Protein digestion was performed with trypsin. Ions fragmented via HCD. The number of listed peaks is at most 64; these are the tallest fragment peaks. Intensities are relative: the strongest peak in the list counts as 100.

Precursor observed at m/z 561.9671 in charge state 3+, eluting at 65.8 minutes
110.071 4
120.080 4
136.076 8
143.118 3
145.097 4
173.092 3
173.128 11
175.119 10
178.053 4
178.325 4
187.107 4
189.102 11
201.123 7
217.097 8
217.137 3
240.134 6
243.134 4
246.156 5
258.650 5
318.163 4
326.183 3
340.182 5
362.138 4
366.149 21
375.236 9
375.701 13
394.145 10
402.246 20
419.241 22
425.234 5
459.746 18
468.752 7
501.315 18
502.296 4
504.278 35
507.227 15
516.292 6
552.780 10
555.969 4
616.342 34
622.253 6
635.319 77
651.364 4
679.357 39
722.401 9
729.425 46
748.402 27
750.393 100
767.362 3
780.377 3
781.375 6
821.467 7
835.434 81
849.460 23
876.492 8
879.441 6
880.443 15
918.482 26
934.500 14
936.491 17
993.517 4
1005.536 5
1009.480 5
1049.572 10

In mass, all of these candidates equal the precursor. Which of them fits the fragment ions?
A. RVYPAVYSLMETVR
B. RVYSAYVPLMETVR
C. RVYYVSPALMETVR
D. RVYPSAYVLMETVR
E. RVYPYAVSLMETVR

E, i.e. RVYPYAVSLMETVR.

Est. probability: 0.99
Peak annotations:
y1: 175.119
y3: 375.236
y4: 504.278
y5: 635.319
y5++: 318.163
y6: 748.402
y7: 835.434
y8: 934.500
y9: 1005.536
b3: 419.241
b4: 516.292
b4++: 258.650
b5: 679.357
b5++: 340.182
b6: 750.393
b6++: 375.701
b7: 849.460
b7++: 425.234
b8: 936.491
b8++: 468.752
b9: 1049.572
b2-NH3++: 120.080
b8-H2O: 918.482
b8-H2O++: 459.746
a5: 651.364
a6: 722.401
a7: 821.467
prec-H2O+++: 555.969
SL-CO internal: 173.128
VS internal: 187.107
SL internal: 201.123
MET internal: 362.138
immonium Y: 136.076